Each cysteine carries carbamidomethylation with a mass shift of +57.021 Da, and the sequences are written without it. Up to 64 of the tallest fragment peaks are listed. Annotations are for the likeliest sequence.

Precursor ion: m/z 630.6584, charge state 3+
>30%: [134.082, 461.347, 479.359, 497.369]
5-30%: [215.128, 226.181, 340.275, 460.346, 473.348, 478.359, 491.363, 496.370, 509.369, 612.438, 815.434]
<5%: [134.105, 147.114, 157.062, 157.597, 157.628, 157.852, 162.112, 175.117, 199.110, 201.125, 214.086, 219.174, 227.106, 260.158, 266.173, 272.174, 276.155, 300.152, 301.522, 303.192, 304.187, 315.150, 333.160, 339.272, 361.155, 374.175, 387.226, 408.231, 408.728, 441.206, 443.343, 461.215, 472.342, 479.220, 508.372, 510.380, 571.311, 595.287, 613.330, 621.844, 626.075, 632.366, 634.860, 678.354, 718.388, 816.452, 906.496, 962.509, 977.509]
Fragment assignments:
175.117,y1
272.174,y2
571.311,y5
718.388,y6
815.434,y7
408.231,y7++
962.509,y8
157.062,b1
214.086,b2
361.155,b3
333.160,a3
Interpretation: [Formyl]-QGFIDLPEFPFGLEPR [tentative]

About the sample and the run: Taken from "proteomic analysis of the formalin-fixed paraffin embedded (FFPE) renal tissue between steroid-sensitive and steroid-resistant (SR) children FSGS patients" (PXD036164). The sample derives from Homo sapiens. Recorded for this sample: material: kidney biopsy, formalin-fixed paraffin-embedded; clinical group: focal segmental glomerulosclerosis (children). The digest was prepared with trypsin. How were the spectra acquired? On Q Exactive HF, using HCD.